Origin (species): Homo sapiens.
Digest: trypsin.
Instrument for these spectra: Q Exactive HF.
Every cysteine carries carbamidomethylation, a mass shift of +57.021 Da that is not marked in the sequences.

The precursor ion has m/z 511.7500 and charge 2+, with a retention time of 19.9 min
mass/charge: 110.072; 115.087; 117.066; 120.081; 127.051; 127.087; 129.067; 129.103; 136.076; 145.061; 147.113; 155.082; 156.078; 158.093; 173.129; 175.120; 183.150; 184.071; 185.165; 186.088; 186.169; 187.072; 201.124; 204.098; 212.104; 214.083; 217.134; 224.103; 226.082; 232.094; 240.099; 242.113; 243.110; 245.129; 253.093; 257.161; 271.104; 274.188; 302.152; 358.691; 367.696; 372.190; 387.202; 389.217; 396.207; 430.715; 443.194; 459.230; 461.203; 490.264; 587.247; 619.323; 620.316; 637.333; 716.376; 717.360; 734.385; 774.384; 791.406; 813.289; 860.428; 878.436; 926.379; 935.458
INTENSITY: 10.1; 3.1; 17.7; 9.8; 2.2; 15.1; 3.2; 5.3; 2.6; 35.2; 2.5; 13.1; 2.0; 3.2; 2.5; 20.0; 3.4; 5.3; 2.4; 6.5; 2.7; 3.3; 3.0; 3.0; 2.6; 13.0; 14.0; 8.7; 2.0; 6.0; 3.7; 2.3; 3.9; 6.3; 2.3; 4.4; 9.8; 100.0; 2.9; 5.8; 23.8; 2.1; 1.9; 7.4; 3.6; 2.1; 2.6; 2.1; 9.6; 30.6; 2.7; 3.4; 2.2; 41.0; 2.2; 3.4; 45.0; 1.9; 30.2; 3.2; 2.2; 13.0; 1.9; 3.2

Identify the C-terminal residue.
Residue: arginine (R).

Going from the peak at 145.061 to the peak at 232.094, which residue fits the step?
Gap 87.033: serine (S), residue mass 87.032.

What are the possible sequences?
SGSGPFTDVR 0.99

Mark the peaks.
ion	m/z
y1+	175.120
y2+	274.188
y3+	389.217
y4+	490.264
y5+	637.333
y6+	734.385
y6++	367.696
y7+	791.406
y7++	396.207
y8+	878.436
y9+	935.458
b2+	145.061
b3+	232.094
y1-NH3+	158.093
y2-NH3+	257.161
y3-NH3+	372.190
y5-H2O+	619.323
y6-H2O+	716.376
y6-NH3+	717.360
y6-H2O++	358.691
y7-NH3+	774.384
y7-H2O++	387.202
y8-H2O+	860.428
y8-H2O++	430.715
y9-H2O++	459.230
b2-H2O+	127.051
b3-H2O+	214.083
b4-H2O+	271.104
a2+	117.066
a3+	204.098
internal GP-CO	127.087
internal GP	155.082
internal PF-CO	217.134
internal SGP-H2O	224.103
internal SGP	242.113
internal PF	245.129
internal GPF	302.152
internal PFTD	461.203
imm(F)	120.081

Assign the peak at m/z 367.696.
Ion: y6++. m/z: 367.696. Corresponds to the last 6 residues (PFTDVR), charge 2+.

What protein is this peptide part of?
Fibronectin (FN1, P02751), residues 281 to 290.

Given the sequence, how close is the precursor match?
Theoretical m/z = 511.7487, thus error = +2.5 ppm.

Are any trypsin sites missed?
None present.